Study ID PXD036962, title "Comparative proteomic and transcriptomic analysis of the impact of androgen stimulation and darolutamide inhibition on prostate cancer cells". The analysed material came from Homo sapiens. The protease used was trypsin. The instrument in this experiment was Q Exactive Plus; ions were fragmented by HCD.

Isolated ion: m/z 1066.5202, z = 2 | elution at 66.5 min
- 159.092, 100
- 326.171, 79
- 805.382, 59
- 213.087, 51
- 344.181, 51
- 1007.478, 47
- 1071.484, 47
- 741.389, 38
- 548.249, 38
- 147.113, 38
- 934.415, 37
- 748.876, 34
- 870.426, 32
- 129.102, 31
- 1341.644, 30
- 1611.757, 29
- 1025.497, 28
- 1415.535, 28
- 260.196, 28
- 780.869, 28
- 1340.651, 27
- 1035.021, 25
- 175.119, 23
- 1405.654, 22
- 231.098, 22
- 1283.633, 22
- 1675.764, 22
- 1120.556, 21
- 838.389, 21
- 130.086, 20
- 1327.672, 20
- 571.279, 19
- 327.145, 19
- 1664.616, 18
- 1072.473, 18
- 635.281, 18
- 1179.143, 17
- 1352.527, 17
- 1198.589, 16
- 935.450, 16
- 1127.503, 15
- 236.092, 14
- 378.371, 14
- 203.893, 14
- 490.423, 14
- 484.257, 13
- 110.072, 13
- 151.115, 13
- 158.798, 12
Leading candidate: ETLLN[+0.9840]GVGYLHEGLSPM[+15.9949]ER (80%)
Peak assignments:
110.072 Imm-H
175.119 y1
213.087 b2-H2O
231.098 b2
326.171 b3-H2O
344.181 b3
548.249 y4
571.279 y5-CH4SO
635.281 y5
741.389 y7-CH4SO
748.876 y14-CH4SO²⁺
780.869 y14²⁺
805.382 y7
838.389 y15²⁺
870.426 y8-CH4SO
934.415 y8
1071.484 y9
1198.589 b11
1283.633 y11-CH4SO
1327.672 b12
1340.651 y12-CH4SO
1341.644 y12-CH4SO M+1
1675.764 y15